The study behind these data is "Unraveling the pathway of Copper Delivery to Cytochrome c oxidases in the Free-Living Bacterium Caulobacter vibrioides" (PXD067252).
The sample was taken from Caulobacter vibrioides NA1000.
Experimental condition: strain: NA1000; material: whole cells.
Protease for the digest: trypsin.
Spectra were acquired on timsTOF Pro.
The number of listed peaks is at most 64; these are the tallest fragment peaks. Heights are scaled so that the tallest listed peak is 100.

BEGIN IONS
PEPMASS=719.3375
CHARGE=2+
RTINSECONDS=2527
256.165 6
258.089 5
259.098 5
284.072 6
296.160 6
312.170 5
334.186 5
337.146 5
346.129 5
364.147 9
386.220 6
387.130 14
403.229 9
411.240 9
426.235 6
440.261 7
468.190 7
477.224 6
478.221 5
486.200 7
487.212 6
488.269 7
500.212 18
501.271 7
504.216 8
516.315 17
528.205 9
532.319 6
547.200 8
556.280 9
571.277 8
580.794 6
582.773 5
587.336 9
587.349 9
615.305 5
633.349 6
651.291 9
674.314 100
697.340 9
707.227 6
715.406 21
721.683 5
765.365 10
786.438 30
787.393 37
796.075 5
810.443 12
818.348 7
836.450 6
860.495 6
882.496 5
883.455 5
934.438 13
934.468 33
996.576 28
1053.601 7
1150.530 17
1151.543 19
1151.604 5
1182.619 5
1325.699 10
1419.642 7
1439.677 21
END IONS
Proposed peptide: MGVSEFLPEDWK (highly likely)
Theoretical neutral mass: 1436.6646 Da | Precursor error: -2.9 ppm | Intensity explained: 33% | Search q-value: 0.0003 | Protein match: Fumarylacetoacetate hydrolase family protein (xylX, A0A0H3C4T2) | Position in protein: 1-12 | Organism: Caulobacter vibrioides | Observed mass: 1436.660 Da | Order not shown by the fragments: M1-V3, S4-E5, P8-K12
Peak assignments:
ion	m/z
b(5)-H2O	486.200
b(5)	504.216
int(PEDW)	528.205
b(6)	651.291
y(5)	674.314
y(6)	787.393
y(7)	934.468
y(9)	1150.530
y(9) M+1	1151.543
Probable second peptide in the scan: IAAEGPSALYEGPIAQAIVER (3+), giving b(3) 256.165, y(3) 403.229, y(4) 516.315, y(5) 587.349, y(6) 715.406, y(10) 1053.601